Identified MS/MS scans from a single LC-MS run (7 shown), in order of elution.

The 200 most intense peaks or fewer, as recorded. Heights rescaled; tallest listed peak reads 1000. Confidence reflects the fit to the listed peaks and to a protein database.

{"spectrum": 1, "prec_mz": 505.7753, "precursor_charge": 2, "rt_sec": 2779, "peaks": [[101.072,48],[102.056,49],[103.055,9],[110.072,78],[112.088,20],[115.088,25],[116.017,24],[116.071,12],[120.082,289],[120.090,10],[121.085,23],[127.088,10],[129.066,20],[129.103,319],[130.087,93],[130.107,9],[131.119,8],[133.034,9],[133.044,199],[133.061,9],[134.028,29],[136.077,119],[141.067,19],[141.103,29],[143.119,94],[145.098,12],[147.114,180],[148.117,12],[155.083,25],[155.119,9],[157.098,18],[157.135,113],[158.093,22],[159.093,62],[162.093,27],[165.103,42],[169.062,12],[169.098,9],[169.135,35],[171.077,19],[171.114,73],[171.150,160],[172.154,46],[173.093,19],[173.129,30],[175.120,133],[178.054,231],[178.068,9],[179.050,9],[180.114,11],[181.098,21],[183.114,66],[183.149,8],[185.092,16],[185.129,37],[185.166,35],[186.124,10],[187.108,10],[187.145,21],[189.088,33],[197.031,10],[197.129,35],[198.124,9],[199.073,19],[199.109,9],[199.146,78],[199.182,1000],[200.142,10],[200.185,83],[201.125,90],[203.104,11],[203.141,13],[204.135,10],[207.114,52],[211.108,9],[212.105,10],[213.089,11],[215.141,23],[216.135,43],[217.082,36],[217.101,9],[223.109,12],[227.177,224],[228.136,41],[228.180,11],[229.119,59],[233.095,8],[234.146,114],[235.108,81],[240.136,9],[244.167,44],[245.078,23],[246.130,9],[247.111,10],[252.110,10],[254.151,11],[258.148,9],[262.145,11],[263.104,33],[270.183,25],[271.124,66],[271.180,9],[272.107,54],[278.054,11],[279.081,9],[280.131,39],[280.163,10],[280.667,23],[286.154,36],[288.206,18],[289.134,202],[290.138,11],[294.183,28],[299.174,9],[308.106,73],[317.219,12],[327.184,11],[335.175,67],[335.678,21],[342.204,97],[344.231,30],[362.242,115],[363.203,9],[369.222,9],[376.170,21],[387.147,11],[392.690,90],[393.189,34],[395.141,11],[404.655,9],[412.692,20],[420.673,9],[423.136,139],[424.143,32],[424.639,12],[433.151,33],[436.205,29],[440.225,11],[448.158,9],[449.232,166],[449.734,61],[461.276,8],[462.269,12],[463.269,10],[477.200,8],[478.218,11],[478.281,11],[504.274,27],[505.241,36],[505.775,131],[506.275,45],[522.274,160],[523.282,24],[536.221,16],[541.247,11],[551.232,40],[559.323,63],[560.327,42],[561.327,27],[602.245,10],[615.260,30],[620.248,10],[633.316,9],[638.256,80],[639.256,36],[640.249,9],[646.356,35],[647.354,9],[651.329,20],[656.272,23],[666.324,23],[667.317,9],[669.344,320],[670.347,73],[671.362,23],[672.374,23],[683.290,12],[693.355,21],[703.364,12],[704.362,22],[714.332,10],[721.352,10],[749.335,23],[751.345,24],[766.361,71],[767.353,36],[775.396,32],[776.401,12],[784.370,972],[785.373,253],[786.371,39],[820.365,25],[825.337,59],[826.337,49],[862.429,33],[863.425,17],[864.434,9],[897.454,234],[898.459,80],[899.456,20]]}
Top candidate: LLDFC(+57.02)KSK 99%
Mass error: +9.3 ppm | Observed mass: 1009.536 Da | Stretches of unproven order: none
Annotation: 120.082 is immonium F; 121.085 is immonium F isotope; 129.103 is y1-H2O; 130.087 is y1-NH3; 130.107 is y1-H2O isotope; 133.044 is immonium C(cam); 147.114 is y1; 148.117 is y1 isotope; 199.182 is a2; 200.185 is a2 isotope; 201.125 is internal LD-CO; 216.135 is y2-H2O; 227.177 is b2; 228.180 is b2 isotope; 229.119 is internal LD; 234.146 is y2; 235.108 is internal DF-CO; 263.104 is internal DF; 289.134 is internal C(+57.02)K; 290.138 is internal C(+57.02)K isotope; 308.106 is internal FC(+57.02); 335.175 is y5++; 335.678 is y5++ isotope; 342.204 is b3; 344.231 is y3-H2O; 362.242 is y3; 376.170 is internal C(+57.02)KS; 392.690 is y6++; 393.189 is y6++ isotope; 423.136 is internal DFC(+57.02); 424.143 is internal DFC(+57.02) isotope; 436.205 is internal FC(+57.02)K; 440.225 is y7-H2O++; 449.232 is y7++; 449.734 is y7++ isotope; 505.775 is parent++; 506.275 is parent++ isotope; 522.274 is y4; 523.282 is y4 isotope; 536.221 is internal LDFC(+57.02); 551.232 is internal DFC(+57.02)K; 651.329 is y5-H2O; 669.344 is y5; 670.347 is y5 isotope; 766.361 is y6-H2O; 784.370 is y6; 785.373 is y6 isotope; 786.371 is y6 2nd isotope; 897.454 is y7; 898.459 is y7 isotope; 899.456 is y7 2nd isotope
Another precursor seems to contribute: GHGLIC(+57.02)EGQPVTSR, 3+, precursor 504.26. Ions: 175.120 is y1; 252.110 is b3; 363.203 is y3; 462.269 is y4; 478.281 is b5; 559.323 is y5; 767.353 is b7

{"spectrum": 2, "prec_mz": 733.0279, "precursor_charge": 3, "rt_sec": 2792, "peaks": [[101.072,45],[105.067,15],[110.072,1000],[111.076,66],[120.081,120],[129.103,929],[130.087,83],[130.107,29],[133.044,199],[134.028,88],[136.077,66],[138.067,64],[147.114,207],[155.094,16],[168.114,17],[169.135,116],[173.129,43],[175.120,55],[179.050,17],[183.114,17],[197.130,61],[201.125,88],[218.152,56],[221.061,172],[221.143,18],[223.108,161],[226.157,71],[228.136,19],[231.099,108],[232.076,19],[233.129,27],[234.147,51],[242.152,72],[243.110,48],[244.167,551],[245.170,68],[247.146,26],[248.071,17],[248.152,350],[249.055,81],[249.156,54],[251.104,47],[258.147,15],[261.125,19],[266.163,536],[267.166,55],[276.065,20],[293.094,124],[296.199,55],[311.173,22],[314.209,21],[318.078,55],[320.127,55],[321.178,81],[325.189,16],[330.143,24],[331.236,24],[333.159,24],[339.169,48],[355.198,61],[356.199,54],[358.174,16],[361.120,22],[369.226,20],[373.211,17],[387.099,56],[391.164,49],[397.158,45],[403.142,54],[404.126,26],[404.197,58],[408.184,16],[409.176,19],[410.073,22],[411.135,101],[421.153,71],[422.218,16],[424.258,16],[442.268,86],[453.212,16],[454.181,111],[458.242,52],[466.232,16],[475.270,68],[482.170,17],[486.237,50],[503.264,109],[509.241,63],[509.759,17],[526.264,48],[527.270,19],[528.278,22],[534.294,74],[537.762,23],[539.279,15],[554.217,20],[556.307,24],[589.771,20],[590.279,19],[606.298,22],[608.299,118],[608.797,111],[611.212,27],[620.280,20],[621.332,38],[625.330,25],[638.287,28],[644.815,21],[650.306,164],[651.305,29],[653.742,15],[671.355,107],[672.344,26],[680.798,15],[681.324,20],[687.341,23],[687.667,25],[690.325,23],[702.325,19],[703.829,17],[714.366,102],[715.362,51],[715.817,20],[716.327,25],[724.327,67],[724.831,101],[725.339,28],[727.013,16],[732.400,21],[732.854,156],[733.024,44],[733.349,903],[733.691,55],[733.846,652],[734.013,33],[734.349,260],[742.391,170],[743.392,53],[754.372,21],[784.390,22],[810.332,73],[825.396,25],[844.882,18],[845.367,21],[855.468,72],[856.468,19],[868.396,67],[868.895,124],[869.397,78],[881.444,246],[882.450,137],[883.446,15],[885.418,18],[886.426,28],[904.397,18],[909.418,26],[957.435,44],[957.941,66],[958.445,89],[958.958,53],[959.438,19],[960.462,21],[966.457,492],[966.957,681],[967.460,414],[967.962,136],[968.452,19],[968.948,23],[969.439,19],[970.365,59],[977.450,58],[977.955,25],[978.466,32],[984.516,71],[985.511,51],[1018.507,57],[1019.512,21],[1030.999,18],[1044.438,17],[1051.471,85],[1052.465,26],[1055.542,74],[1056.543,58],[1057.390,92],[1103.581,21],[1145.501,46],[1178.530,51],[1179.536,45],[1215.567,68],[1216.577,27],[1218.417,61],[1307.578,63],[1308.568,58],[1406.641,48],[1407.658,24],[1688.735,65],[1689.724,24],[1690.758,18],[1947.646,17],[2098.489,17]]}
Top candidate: HKPVSNQVEC(+57.02)HPYFTQ(+0.98)PK 99%
Mass error: +8.9 ppm | Source protein: Aldo-keto reductase family 1 member D1 (AKR1D1, P51857) | Taxon: Homo sapiens | Observed mass: 2196.062 Da | Stretches of unproven order: P3-V4, S5-Q7, F14-T15
Annotation: 101.072 is immonium Q; 110.072 is immonium H; 111.076 is immonium H isotope; 120.081 is immonium F; 129.103 is y1-H2O; 130.087 is y1-NH3; 130.107 is y1-H2O isotope; 133.044 is immonium C(cam); 136.077 is immonium Y; 147.114 is y1; 226.157 is y2-H2O; 244.167 is y2; 245.170 is y2 isotope; 248.152 is b2-H2O; 249.156 is b2-H2O isotope; 266.163 is b2; 267.166 is b2 isotope; 330.143 is internal SNQ; 355.198 is y3-H2O; 373.211 is y3; 509.241 is internal PYFT; 509.759 is y8++; 526.264 is internal PVSNQ; 527.270 is internal PVSNQ isotope; 589.771 is y9++; 621.332 is y5; 625.330 is internal PVSNQV; 638.287 is internal PYFTQ(+0.98); 650.306 is b11-NH3++; 687.341 is y17+++; 703.829 is y11++; 733.024 is parent+++; 784.390 is y6; 868.396 is y14++; 868.895 is y14++ isotope; 869.397 is y14++ 2nd isotope; 881.444 is y7; 882.450 is y7 isotope; 883.446 is y7 2nd isotope; 909.418 is y15-NH3++; 957.941 is y16-NH3++; 958.445 is y16-NH3++ isotope; 966.457 is y16++; 966.957 is y16++ isotope; 967.460 is y16++ 2nd isotope; 967.962 is y16++ 3rd isotope; 968.452 is b16-H2O++; 968.948 is b16-H2O++ isotope; 977.450 is b16++; 977.955 is b16++ isotope; 1018.507 is y8; 1019.512 is y8 isotope; 1178.530 is y9; 1179.536 is y9 isotope; 1307.578 is y10; 1406.641 is y11

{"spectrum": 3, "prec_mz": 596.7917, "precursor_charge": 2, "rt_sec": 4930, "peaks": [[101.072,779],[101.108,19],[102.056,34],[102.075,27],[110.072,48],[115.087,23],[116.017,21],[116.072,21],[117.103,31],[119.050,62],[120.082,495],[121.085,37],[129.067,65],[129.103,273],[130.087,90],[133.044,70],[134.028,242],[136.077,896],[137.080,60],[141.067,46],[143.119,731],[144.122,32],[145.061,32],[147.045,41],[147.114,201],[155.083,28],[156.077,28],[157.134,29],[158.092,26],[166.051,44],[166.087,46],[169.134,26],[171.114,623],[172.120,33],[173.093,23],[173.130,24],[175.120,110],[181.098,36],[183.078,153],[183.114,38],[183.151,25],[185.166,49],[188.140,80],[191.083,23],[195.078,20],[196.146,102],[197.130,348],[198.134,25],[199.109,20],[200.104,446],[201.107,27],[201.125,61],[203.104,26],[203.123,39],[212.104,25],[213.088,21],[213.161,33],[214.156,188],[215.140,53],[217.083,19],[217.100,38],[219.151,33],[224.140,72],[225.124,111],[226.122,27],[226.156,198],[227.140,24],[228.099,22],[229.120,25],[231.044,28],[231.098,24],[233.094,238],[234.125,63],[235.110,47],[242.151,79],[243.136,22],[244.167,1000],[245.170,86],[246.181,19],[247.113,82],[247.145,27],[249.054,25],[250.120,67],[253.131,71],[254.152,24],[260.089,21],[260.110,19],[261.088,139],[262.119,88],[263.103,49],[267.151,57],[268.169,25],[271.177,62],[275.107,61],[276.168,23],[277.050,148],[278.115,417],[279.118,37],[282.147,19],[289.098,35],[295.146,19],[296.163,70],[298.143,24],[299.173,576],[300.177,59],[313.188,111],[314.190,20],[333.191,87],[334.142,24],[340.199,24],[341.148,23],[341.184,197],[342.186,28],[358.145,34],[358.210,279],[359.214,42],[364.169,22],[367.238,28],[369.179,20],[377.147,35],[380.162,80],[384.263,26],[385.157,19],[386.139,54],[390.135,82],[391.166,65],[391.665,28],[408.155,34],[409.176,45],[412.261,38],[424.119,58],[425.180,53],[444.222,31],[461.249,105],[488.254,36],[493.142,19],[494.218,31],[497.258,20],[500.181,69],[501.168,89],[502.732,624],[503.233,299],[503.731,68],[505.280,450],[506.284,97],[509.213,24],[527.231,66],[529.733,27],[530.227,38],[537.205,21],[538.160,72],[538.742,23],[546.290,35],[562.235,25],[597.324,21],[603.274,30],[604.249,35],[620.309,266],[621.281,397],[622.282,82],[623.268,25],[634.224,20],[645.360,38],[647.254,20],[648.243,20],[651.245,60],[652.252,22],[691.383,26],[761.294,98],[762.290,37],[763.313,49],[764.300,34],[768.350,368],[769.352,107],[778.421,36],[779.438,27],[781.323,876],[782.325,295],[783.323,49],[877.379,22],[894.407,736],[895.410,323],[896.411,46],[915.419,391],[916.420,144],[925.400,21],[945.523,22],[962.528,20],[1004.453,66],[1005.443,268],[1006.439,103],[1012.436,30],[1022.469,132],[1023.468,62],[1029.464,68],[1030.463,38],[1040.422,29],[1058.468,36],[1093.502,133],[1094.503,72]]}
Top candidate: VAQLC(+57.02)DFN(+0.98)PK 99%
Mass error: +7.9 ppm | Source protein: Clathrin light chain B (CLTB, P09497) | Taxon: Homo sapiens | Observed mass: 1191.569 Da | Stretches of unproven order: C5-N8
Annotation: 101.072 is immonium Q; 101.108 is immonium K; 102.075 is immonium Q isotope; 120.082 is immonium F; 121.085 is immonium F isotope; 129.103 is y1-H2O; 130.087 is y1-NH3; 133.044 is immonium C(cam); 143.119 is a2; 144.122 is a2 isotope; 147.114 is y1; 171.114 is b2; 200.104 is internal AQ; 201.107 is internal AQ isotope; 213.088 is internal N(+0.98)P; 214.156 is internal QL-CO; 226.156 is y2-H2O; 227.140 is y2-NH3; 235.110 is internal DF-CO; 242.151 is internal QL; 244.167 is y2; 245.170 is y2 isotope; 263.103 is internal DF; 271.177 is a3; 282.147 is b3-NH3; 299.173 is b3; 300.177 is b3 isotope; 313.188 is internal AQL; 314.190 is internal AQL isotope; 341.184 is y3-H2O; 342.186 is y3-H2O isotope; 384.263 is a4; 391.166 is y6++; 391.665 is y6++ isotope; 412.261 is b4; 488.254 is y4-H2O; 502.732 is y8-H2O++; 503.233 is y8-H2O++ isotope; 503.731 is y8-H2O++ 2nd isotope; 538.160 is internal C(+57.02)DFN(+0.98); 538.742 is y9-NH3++; 763.313 is y6-H2O; 764.300 is y6-NH3; 781.323 is y6; 782.325 is y6 isotope; 783.323 is y6 2nd isotope; 877.379 is y7-NH3; 894.407 is y7; 895.410 is y7 isotope; 896.411 is y7 2nd isotope; 1004.453 is y8-H2O; 1005.443 is y8-NH3; 1006.439 is y8-NH3 isotope; 1022.469 is y8; 1023.468 is y8 isotope; 1093.502 is y9; 1094.503 is y9 isotope

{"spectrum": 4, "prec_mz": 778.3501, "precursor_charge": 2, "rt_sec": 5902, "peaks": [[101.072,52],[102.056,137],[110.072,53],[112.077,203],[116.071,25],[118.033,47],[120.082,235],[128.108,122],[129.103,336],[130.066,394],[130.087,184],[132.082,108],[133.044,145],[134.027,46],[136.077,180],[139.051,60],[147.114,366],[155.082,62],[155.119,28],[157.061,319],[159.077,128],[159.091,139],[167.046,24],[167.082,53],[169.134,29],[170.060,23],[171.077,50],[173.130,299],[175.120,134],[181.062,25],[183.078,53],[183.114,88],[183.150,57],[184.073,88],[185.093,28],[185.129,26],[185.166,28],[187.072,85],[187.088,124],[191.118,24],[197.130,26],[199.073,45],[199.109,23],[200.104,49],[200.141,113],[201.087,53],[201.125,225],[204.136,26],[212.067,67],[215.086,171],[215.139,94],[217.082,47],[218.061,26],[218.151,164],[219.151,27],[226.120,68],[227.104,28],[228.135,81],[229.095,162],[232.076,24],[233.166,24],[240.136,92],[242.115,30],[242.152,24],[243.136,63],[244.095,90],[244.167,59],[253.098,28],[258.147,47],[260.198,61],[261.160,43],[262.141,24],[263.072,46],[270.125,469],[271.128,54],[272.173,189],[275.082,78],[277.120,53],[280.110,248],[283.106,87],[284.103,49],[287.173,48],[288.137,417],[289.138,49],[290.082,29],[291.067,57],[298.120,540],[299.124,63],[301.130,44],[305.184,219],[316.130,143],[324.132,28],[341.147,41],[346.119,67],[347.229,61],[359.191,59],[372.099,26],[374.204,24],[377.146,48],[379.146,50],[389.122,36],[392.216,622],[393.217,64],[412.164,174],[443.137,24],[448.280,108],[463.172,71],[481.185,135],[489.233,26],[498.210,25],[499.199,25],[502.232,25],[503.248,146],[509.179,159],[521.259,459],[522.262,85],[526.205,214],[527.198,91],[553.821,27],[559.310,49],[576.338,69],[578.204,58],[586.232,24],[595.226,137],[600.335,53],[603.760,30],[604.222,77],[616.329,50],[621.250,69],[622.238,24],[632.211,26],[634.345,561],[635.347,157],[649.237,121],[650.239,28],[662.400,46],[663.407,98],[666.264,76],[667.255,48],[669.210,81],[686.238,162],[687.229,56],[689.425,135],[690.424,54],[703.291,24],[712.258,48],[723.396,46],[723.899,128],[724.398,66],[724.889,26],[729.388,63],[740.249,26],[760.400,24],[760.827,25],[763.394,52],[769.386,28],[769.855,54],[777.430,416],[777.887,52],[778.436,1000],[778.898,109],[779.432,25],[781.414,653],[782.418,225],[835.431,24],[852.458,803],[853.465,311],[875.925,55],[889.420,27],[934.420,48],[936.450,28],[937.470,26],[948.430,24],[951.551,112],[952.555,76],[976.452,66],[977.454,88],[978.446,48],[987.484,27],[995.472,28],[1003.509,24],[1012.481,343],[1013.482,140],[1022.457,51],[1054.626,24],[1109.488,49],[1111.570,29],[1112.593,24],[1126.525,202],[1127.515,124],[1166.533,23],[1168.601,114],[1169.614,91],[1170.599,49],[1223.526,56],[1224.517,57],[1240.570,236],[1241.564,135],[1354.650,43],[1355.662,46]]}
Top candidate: Q(+0.98)WNNC(+57.02)AFLESSAK 99%
Mass error: +5.4 ppm | Observed mass: 1554.686 Da | Stretches of unproven order: Q1-W2
Annotation: 102.056 is a1; 120.082 is immonium F; 129.103 is y1-H2O; 130.087 is y1-NH3; 133.044 is immonium C(cam); 147.114 is y1; 159.077 is internal SA; 159.091 is immonium W; 199.073 is internal ES-H2O; 200.141 is y2-H2O; 201.125 is y2-NH3; 215.139 is internal LE-CO; 217.082 is internal ES; 218.151 is y2; 229.095 is internal NN; 232.076 is internal C(+57.02)A; 233.166 is internal FL-CO; 243.136 is internal LE; 261.160 is internal FL; 275.082 is internal NC(+57.02); 287.173 is y3-H2O; 288.137 is a2; 289.138 is a2 isotope; 298.120 is b2-H2O; 299.124 is b2-H2O isotope; 301.130 is internal WN; 305.184 is y3; 316.130 is b2; 346.119 is internal NC(+57.02)A; 374.204 is y4-H2O; 379.146 is internal C(+57.02)AF; 392.216 is y4; 393.217 is y4 isotope; 412.164 is b3-H2O; 503.248 is y5-H2O; 521.259 is y5; 522.262 is y5 isotope; 526.205 is b4-H2O; 616.329 is y6-H2O; 634.345 is y6; 635.347 is y6 isotope; 686.238 is b5-H2O; 687.229 is b5-NH3; 781.414 is y7; 782.418 is y7 isotope; 835.431 is y8-NH3; 852.458 is y8; 853.465 is y8 isotope; 1012.481 is y9; 1013.482 is y9 isotope; 1126.525 is y10; 1240.570 is y11; 1241.564 is y11 isotope

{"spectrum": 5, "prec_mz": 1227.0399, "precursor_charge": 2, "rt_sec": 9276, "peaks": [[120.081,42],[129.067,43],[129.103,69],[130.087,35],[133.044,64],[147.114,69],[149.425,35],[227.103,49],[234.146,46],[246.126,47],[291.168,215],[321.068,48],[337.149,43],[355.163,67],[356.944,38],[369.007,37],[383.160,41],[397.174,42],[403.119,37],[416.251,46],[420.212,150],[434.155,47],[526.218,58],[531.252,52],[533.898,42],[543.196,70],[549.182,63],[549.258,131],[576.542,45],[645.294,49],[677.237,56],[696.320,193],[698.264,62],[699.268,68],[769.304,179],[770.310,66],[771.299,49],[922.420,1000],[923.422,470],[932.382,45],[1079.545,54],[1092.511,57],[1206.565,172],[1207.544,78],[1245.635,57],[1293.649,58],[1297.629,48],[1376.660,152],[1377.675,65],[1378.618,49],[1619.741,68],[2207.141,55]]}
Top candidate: EN(+0.98)GVC(+57.02)C(+57.02)LDQGINGLPEFEEGSK 99%
Mass error: +5.3 ppm | Source protein: Aldehyde oxidase (AOX1, Q06278) | Taxon: Homo sapiens | Observed mass: 2452.065 Da | Stretches of unproven order: E1-L7, D8-Q9, G10-I11, G13-L14, P15-E16
Annotation: 120.081 is immonium F; 129.103 is y1-H2O; 130.087 is y1-NH3; 133.044 is immonium C(cam); 147.114 is y1; 227.103 is internal PE; 234.146 is y2; 291.168 is y3; 321.068 is internal C(+57.02)C(+57.02); 383.160 is b4-H2O; 420.212 is y4; 434.155 is internal C(+57.02)C(+57.02)L; 531.252 is y5-H2O; 543.196 is b5-H2O; 549.182 is internal C(+57.02)C(+57.02)LD; 549.258 is y5; 696.320 is y6; 922.420 is y8; 923.422 is y8 isotope; 1092.511 is y10; 1206.565 is y11; 1376.660 is y13; 1377.675 is y13 isotope; 1619.741 is y15

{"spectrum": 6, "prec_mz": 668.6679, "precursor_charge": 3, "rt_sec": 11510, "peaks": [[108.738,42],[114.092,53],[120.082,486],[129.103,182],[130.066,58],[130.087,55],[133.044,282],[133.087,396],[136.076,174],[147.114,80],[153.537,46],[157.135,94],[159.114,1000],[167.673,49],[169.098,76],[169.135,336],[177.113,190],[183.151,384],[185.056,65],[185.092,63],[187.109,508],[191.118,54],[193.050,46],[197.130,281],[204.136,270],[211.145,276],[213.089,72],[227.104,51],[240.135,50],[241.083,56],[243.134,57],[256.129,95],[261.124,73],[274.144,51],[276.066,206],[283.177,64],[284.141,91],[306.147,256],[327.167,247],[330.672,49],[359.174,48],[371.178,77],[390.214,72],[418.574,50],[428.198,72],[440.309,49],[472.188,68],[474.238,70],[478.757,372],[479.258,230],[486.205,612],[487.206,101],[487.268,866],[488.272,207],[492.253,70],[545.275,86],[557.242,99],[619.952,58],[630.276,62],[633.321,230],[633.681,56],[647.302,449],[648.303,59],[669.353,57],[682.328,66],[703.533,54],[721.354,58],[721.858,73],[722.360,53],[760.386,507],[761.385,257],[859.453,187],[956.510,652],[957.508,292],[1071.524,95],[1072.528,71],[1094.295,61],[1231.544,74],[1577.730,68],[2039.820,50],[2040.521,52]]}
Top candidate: SVSAFAPIC(+57.02)N(+0.98)PVLC(+57.02)PWGK 99%
Mass error: +8.7 ppm | Source protein: S-formylglutathione hydrolase (ESD, P10768) | Taxon: Homo sapiens | Observed mass: 2002.982 Da | Stretches of unproven order: S1-V2, A4-F5, P7-C9
Annotation: 120.082 is immonium F; 129.103 is y1-H2O; 130.087 is y1-NH3; 133.044 is immonium C(cam); 147.114 is y1; 159.114 is a2; 169.098 is b2-H2O; 169.135 is internal PV-CO; 183.151 is internal PI-CO; 185.092 is internal N(+0.98)P-CO; 187.109 is b2; 197.130 is internal PV; 204.136 is y2; 211.145 is internal PI; 213.089 is internal N(+0.98)P; 256.129 is b3-H2O; 274.144 is b3; 276.066 is internal C(+57.02)N(+0.98); 284.141 is internal PW; 306.147 is internal SAF; 327.167 is b4-H2O; 371.178 is internal PIC(+57.02); 390.214 is y3; 472.188 is internal C(+57.02)N(+0.98)PV; 474.238 is b5-H2O; 478.757 is y8++; 479.258 is y8++ isotope; 486.205 is internal PIC(+57.02)N(+0.98); 487.206 is internal PIC(+57.02)N(+0.98) isotope; 487.268 is y4; 488.272 is y4 isotope; 492.253 is b5; 545.275 is b6-H2O; 630.276 is y5-NH3; 647.302 is y5; 648.303 is y5 isotope; 682.328 is internal PIC(+57.02)N(+0.98)PV; 721.354 is y12++; 721.858 is y12++ isotope; 722.360 is y12++ 2nd isotope; 760.386 is y6; 761.385 is y6 isotope; 859.453 is y7; 956.510 is y8; 957.508 is y8 isotope; 1071.524 is y9; 1072.528 is y9 isotope

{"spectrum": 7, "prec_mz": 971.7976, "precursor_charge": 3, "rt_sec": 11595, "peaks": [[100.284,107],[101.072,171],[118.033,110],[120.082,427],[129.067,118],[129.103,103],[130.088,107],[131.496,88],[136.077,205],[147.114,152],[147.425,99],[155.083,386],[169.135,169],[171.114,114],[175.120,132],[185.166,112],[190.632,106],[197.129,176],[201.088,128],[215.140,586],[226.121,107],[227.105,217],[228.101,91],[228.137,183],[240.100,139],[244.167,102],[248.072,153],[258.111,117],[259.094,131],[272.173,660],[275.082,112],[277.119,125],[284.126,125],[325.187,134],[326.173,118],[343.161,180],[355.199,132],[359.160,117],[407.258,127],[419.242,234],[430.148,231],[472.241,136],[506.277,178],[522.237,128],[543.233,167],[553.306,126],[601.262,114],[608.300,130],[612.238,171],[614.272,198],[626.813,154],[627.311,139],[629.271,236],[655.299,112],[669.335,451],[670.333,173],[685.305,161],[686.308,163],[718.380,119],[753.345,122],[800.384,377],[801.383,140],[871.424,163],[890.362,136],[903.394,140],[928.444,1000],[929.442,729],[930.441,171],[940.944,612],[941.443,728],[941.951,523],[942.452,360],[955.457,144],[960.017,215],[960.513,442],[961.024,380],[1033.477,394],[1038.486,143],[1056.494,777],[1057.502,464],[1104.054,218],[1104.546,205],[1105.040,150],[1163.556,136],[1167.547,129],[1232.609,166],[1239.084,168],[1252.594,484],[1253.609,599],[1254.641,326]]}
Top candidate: LTEQVFN(+0.98)EAPGISC(+57.02)NPVQGAMYSFPR 98%
Mass error: +8.1 ppm | Source protein: Alanine aminotransferase 1 (GPT, P24298) | Taxon: Homo sapiens | Observed mass: 2912.371 Da | Stretches of unproven order: L1-T2, E3-Q4, V5-F6, N7-A9, P10-N15, P16-V17
Annotation: 101.072 is immonium Q; 120.082 is immonium F; 129.067 is internal GA; 136.077 is immonium Y; 155.083 is internal PG; 171.114 is internal GI; 175.120 is y1; 197.129 is b2-H2O; 201.088 is internal EA; 215.140 is b2; 226.121 is internal APG; 228.137 is internal QV; 240.100 is internal EQ-H2O; 248.072 is internal SC(+57.02); 258.111 is internal EQ; 272.173 is y2; 275.082 is internal C(+57.02)N; 325.187 is internal PVQ; 326.173 is b3-H2O; 355.199 is internal PGIS; 359.160 is internal TEQ; 419.242 is y3; 472.241 is b4; 506.277 is y4; 553.306 is b5-H2O; 626.813 is y11++; 627.311 is y11++ isotope; 629.271 is internal PGISC(+57.02)N; 669.335 is y5; 670.333 is y5 isotope; 718.380 is b6; 800.384 is y6; 801.383 is y6 isotope; 871.424 is y7; 928.444 is y8; 929.442 is y8 isotope; 930.441 is y8 2nd isotope; 940.944 is y17++; 941.443 is y17++ isotope; 941.951 is y17++ 2nd isotope; 942.452 is y17++ 3rd isotope; 1033.477 is b9; 1038.486 is y9-H2O; 1056.494 is y9; 1057.502 is y9 isotope; 1252.594 is y11; 1253.609 is y11 isotope

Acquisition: Derived from Homo sapiens. Recorded for this sample: method: Q Exactive, LC-MS/MS. Digestion enzyme: trypsin. Ion dissociation was performed by HCD.